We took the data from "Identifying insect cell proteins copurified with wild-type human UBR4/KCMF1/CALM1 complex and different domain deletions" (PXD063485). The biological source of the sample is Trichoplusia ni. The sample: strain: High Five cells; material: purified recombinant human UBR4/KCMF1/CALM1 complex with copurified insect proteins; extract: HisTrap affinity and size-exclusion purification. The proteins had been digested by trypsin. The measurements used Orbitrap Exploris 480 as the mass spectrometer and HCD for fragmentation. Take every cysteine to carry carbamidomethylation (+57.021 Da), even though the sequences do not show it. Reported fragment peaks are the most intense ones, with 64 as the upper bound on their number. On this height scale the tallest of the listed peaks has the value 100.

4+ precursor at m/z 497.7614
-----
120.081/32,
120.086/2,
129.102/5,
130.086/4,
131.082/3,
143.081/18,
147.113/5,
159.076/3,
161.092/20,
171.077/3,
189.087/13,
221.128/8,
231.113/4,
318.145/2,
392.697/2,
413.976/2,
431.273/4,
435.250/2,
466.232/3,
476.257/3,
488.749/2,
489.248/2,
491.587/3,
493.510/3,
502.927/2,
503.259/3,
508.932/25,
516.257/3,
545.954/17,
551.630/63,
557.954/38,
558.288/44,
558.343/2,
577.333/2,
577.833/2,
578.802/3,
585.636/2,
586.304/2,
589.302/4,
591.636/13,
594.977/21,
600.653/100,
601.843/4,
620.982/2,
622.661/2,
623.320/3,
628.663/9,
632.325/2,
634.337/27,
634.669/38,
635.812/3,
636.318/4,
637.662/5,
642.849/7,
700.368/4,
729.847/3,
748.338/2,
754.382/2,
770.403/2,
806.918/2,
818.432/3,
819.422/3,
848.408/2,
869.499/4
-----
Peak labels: 147.11 [y1 +K]; 431.27 [y3 +QR]; 869.50 [y7]; 435.25 [y7^2]; 577.33 [y9^2 +QR]; 642.85 [y10^2 +M]; 700.37 [y11^2 +D]; 551.63 [y13^3 +PR]; 413.98 [y13^4]; 600.65 [y14^3 +F]; 634.34 [y15^3 +T]; 189.09 [b2 +ST]; 589.30 [b5 +FPR]; 729.85 [b12^2]; 129.10 [y1-H2O]; 130.09 [y1-NH3]; 818.43 [y13-NH3^2]; 171.08 [b2-H2O]; 318.15 [b3-H2O]; 161.09 [a2]; 493.51 [prec-NH3^4]; 516.26 [internal-FPRD]; 120.08 [imm. F]; 577.83 [y9^2 M+1]; 634.67 [y15^3 M+1]
Match: STFPRDMQRPQNVQRK 99%
Modified residues: none; Chemical formula: C83H138N30O25S; Monoisotopic mass: 1987.0170 Da; Intensity explained: 57%; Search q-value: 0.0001; Protein match: 40S ribosomal protein S26 (LOC113503792, A0A7E5WLS0); Protein's organism: Trichoplusia ni; Observed mass: 1987.016 Da